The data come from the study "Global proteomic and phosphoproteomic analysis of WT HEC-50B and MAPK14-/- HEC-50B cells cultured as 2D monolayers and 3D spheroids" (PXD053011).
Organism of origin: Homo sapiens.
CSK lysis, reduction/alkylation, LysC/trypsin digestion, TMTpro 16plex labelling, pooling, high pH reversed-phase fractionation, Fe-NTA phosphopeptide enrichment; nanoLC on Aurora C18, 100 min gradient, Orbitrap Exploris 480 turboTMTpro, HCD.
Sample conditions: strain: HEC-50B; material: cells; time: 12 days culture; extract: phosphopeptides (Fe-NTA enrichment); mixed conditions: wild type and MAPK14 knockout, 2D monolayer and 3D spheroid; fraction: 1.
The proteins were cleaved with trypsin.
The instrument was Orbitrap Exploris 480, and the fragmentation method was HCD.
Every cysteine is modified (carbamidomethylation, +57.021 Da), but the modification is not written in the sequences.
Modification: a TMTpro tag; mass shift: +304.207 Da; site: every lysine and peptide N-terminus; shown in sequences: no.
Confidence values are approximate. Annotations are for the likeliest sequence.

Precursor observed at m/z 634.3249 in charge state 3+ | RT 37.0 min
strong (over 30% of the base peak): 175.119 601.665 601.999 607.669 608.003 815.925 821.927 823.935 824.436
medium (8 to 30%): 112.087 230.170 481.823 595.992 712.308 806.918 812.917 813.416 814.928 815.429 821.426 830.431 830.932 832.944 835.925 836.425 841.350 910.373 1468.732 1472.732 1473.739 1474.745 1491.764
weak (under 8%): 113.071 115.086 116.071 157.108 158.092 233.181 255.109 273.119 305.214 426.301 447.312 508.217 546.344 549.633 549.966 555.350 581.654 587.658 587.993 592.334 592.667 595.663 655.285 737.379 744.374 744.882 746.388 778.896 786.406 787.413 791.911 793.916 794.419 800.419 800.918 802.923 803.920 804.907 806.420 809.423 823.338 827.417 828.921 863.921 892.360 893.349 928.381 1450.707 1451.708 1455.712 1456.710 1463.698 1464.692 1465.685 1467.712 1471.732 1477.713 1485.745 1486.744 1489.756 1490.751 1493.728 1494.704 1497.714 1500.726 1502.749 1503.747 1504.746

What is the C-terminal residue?
R (arginine).

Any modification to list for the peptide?
Yes. To report: phosphorylation on S3.

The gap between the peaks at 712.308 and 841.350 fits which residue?
The step is 129.042; glutamate (E) has residue mass 129.043 and matches it.

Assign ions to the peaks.
y1+ (175.119), p-H3PO4+++ iso1 (601.999), p-H3PO4+++ (601.665), y6+ (712.308), y8-H3PO4+ (910.373), R-NH3 immonium (112.087), y7+ (841.350), b3-H3PO4++ (481.823), b8++ iso1 (806.918), b8++ (806.420), y1-NH3+ (158.092), y7-H2O+ (823.338), y2-NH3+ (273.119), b2++ (447.312), y4+ (508.217), whole tag (305.214), b4-H3PO4++ (546.344), y5+ (655.285), y1-H2O+ (157.108), b9++ (863.921)

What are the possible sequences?
  KRS[+79.9663]EGFSMDR	0.99

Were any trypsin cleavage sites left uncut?
2 in total, after K1 and R2.